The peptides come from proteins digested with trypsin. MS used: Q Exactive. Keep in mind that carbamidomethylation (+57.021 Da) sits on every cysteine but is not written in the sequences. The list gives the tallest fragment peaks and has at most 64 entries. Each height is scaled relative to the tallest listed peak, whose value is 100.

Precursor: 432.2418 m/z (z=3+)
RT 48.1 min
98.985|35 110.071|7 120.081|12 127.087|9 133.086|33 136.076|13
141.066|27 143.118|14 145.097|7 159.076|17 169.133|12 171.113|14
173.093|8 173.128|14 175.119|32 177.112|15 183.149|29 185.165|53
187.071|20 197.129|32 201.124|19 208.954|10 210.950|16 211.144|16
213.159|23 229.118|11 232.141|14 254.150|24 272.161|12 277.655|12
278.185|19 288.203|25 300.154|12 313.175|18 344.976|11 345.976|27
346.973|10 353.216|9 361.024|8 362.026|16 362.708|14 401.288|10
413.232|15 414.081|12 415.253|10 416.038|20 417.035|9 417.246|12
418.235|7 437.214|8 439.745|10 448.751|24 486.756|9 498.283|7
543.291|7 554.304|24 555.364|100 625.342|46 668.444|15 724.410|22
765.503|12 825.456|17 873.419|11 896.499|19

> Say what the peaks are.
y1 at 175.119; y2 at 288.203; y3 at 417.246; y4 at 554.304; y4^2 at 277.655; y5 at 625.342; y5^2 at 313.175; y6 at 724.410; y6^2 at 362.708; y7 at 825.456; y7^2 at 413.232; y8 at 896.499; y8^2 at 448.751; y9^2 at 498.283; b2 at 187.071; b3 at 300.154; b9^2 at 439.745; a2 at 159.076; a3 at 272.161; int(VAHE) at 437.214; Imm-H at 110.071

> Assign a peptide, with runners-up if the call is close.
ADLVATVAHELR
Chance of being right: 99%

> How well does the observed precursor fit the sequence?
The calculated m/z is 432.2420, so the error is -0.4 ppm.

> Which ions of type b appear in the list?
b2, b3 and b9.

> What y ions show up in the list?
y1, y2, y3, y4, y5, y6, y7, y8 and y9.